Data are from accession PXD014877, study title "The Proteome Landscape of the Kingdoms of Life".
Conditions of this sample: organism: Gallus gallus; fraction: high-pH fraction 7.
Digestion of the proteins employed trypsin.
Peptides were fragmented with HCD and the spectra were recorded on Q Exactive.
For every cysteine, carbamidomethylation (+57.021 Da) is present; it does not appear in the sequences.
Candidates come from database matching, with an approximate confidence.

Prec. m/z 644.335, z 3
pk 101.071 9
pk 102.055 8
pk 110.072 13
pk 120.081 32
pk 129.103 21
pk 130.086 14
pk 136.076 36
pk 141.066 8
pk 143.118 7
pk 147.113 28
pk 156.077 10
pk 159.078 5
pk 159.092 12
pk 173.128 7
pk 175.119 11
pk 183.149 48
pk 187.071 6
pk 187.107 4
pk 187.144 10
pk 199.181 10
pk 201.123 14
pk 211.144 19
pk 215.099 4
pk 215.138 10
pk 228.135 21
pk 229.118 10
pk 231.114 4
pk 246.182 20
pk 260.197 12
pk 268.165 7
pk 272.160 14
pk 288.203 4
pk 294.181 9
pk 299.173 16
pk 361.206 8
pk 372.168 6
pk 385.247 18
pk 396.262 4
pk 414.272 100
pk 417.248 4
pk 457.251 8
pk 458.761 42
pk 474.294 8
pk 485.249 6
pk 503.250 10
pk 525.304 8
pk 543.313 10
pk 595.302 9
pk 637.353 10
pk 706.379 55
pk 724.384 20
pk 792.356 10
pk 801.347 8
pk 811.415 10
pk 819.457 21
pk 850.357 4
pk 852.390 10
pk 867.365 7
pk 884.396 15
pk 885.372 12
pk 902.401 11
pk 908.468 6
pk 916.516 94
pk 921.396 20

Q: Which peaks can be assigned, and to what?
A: 147.113 (y1), 260.197 (y2), 414.272 (y4), 543.313 (y5), 272.160 (y5++), 706.379 (y6), 819.457 (y7), 916.516 (y8), 458.761 (y8++), 228.135 (b2), 299.173 (b3), 485.249 (b4), 801.347 (b7), 902.401 (b8), 129.103 (y1-H2O), 130.086 (y1-NH3), 396.262 (y4-H2O), 525.304 (y5-H2O), 884.396 (b8-H2O), 885.372 (b8-NH3), 183.149 (int(LP-CO)), 187.144 (int(TL-CO)), 211.144 (int(LP)), 215.138 (int(TL)), 268.165 (int(PGL)), 372.168 (int(NAW)), 503.250 (int(PIYE)), 102.055 (E immonium), 136.076 (Y immonium), 159.092 (W immonium)

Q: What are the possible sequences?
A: INAWNSDTLPIYEPGLK
ID confidence: confident

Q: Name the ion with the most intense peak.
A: m/z 414.272, ion y4, the last 4 residues (PGLK), charge 1+.

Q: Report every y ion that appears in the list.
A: y1, y2, y4, y5, y6, y7 and y8.